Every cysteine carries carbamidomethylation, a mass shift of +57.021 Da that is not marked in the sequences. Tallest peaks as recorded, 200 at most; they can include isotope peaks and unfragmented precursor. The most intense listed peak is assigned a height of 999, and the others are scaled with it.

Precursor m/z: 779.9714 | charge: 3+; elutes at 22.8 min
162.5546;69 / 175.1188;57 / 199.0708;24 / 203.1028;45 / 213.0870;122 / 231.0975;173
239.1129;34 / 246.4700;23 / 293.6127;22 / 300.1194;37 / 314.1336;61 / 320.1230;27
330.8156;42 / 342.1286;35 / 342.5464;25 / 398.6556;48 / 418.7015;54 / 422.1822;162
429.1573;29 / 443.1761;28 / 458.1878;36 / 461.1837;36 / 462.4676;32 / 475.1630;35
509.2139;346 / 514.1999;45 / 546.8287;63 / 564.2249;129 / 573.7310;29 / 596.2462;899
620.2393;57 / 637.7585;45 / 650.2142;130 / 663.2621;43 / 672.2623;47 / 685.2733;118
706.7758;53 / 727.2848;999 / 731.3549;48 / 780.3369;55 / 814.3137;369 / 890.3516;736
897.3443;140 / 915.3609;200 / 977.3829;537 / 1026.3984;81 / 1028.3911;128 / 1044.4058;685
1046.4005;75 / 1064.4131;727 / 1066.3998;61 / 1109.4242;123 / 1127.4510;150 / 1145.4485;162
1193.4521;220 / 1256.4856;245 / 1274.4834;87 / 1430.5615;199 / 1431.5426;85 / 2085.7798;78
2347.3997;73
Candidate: HTQCGTETETESSYMSSSCR
Posterior probability: 0.99
Formula: C89H140N28O40S3; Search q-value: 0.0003; Precursor neutral mass: 2336.892 Da; Order not shown by the fragments: H1-T2, Q3-T6, S18-C19
Ion assignments: 175.12: y1 | 422.18: y3 | 509.21: y4 | 596.25: y5 | 727.28: y6 | 890.35: y7 | 977.38: y8 | 1064.41: y9 | 1193.45: y10 | 239.11: b2 | 685.27: b6 | 814.31: b7 | 915.36: b8 | 458.19: b8(2+) | 1044.41: b9 | 1145.45: b10 | 1274.48: b11 | 637.76: b11(2+) | 1046.40: y9-H2O | 398.66: b7-H2O(2+) | 897.34: b8-H2O | 1026.40: b9-H2O | 1127.45: b10-H2O | 564.22: b10-H2O(2+) | 1256.49: b11-H2O | 672.26: b12-H2O(2+) | 1430.56: b13-H2O | 1431.54: b13-NH3 | 203.10: internal-TE-CO | 213.09: internal-TE-H2O | 231.10: internal-TE

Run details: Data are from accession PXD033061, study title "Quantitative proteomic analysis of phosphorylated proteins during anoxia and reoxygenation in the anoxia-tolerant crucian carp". The sample under study is from Carassius carassius. The study asks how protein phosphorylation in the brain and liver of the anoxia-tolerant crucian carp changes during anoxia and reoxygenation. Fish were kept 5 days in normoxia, 5 days in anoxia, or 5 days in anoxia followed by 1 day of reoxygenation, and phosphopeptides were quantified label-free. This deposit holds only brain runs. Recorded for this sample: material: brain; extract: phosphopeptides (TiO2 enrichment). The protease here was trypsin. Source instrument: Q Exactive.